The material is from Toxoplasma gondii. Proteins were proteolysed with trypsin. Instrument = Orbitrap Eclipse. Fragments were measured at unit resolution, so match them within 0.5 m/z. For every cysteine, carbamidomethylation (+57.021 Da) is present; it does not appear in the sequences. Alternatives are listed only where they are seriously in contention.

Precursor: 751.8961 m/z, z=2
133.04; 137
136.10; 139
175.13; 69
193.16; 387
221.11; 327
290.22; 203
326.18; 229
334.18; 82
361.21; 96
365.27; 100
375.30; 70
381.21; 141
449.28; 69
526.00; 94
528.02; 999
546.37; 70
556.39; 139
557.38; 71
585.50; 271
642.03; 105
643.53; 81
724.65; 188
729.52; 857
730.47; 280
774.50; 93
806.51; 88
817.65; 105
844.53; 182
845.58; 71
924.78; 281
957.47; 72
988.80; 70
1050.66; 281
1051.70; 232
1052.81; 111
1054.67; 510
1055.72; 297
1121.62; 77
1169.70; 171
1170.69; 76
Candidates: {"GYLDPLDPKEISR": "99%"}
Formula: C67H107N17O22
Theoretical neutral mass: 1501.7777 Da
Intensity explained: 67%
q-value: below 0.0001
Precursor neutral mass: 1501.778 Da
Order not fixed by the main ion series: G1-Y2, P8-E10, I11-S12
Matched peaks: 136.10 [Y immonium], 175.13 [y(1)], 193.16 [a(2)], 221.11 [b(2)], 334.18 [b(3)], 365.27 [y(6)^2], 375.30 [y(3)], 449.28 [b(4)], 528.02 [y(9)^2], 546.37 [b(5)], 585.50 [y(10)^2], 642.03 [y(11)^2], 729.52 [y(6)], 730.47 [y(6) 13C], 774.50 [b(7)], 844.53 [y(7)], 845.58 [y(7) 13C], 957.47 [y(8)], 1054.67 [y(9)], 1055.72 [y(9) 13C], 1169.70 [y(10)], 1170.69 [y(10) 13C]